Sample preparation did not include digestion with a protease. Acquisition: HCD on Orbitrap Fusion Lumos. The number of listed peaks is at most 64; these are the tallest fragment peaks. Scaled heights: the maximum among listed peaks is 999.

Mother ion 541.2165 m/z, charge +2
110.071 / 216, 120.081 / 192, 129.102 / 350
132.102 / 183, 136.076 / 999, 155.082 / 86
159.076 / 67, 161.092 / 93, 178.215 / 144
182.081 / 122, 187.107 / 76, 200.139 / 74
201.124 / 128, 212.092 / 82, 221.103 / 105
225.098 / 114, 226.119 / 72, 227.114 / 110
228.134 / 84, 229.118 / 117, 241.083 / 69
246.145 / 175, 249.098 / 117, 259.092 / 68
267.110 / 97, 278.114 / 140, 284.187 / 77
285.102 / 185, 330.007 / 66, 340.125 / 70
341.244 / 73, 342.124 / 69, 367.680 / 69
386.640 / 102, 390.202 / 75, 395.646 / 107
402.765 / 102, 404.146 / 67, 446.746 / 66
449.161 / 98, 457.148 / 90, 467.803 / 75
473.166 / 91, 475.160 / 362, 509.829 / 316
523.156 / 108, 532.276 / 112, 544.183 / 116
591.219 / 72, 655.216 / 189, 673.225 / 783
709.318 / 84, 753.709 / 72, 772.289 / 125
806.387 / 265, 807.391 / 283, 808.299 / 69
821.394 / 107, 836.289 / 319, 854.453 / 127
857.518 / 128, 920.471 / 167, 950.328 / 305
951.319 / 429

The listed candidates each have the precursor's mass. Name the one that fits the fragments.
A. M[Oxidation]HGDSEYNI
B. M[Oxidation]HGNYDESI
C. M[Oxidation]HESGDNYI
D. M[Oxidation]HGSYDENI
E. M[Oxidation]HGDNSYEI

M[Oxidation]HGDSEYNI, listed as A. Ion matches (b and y): 9 for A, 4 for B, 4 for C, 6 for D and 5 for E.

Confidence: 0.99
Fragment ions: y1 (132.102); y2 (246.145); b2 (285.102); b3 (342.124); b4 (457.148); b5 (544.183); b6 (673.225); b7 (836.289); b8 (950.328); y2-H2O (228.134); y2-NH3 (229.118); b2-CH4SO (221.103); b6-H2O (655.216); b7-CH4SO (772.289); a7 (808.299); imm H (110.071); imm Y (136.076)